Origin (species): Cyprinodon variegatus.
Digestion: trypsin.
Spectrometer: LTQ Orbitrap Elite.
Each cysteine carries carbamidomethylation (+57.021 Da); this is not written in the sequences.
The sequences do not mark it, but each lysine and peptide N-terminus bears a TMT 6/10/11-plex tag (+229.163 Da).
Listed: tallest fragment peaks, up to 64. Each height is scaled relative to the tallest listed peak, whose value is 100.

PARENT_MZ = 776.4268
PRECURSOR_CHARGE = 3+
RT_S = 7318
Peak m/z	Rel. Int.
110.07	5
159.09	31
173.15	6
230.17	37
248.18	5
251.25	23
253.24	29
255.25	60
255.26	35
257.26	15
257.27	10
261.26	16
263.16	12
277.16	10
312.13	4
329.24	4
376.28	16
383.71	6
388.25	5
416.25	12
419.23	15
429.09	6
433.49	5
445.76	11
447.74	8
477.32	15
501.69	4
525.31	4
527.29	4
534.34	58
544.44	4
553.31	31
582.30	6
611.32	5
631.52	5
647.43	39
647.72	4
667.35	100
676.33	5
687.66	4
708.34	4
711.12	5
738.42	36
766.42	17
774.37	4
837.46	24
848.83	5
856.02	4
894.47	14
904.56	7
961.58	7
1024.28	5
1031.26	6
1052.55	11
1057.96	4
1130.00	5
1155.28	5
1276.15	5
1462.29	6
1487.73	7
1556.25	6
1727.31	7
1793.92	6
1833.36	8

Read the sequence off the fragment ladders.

Precursor at m/z 776.4268 and 3+, hence neutral mass 2326.259 Da.

y ladder, read from the C-terminal end, beginning with water plus a proton (19.018):
y1 376.28: +357.26 = K(+229.16)
y2 477.32: +101.04 = T
y3 534.34: +57.02 = G
y4 647.43: +113.09 = L/I
y 904.56: +257.13 = a gap (could be A + W, or R + T, in either order)
y 961.58: +57.02 = G
Between the last y ion and the whole peptide (MH+): 1365.69 = unidentified residues

Here is the b series, read from the N-terminus and starting from a proton (1.007):
b1 416.25: +415.24 = W with the terminal +229.16
b2 553.31: +137.06 = H
b3 667.35: +114.04 = N
b4 766.42: +99.07 = V
b5 837.46: +71.04 = A
b6 894.47: +57.01 = G
b 1793.92: +899.45 = unidentified residues
The whole peptide (MH+ - H2O) lies 515.34 above the last b ion, matching unidentified residues

Between the cleavages of b 894.47 and y 961.58, by the precursor mass: 472.22 = unidentified residues

These singly charged ions give only part of the sequence: WHNVAG[472.22 Da]G[257.13 Da]LGTK. Mass does not tell L from I, so L stands for either.

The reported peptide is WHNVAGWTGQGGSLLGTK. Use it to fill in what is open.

Gap 472.22 -> WTGQ (472.207)
Gap 257.13 -> GSL (257.138)
Whole peptide: calculated 2326.259 Da, measured 2326.259.

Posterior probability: 0.99
Fragment assignments:
imm. H	110.07
imm. W	159.09
cleaved tag	230.17
b2^2	277.16
y1	376.28
b4^2	383.71
a1	388.25
b1	416.25
b5^2	419.23
b6^2	447.74
y2	477.32
a2	525.31
y3	534.34
b2	553.31
b8-18^2	582.30
y4	647.43
b3	667.35
a4	738.42
b4	766.42
b5	837.46
b6	894.47
y7	904.56
y8	961.58
b15	1793.92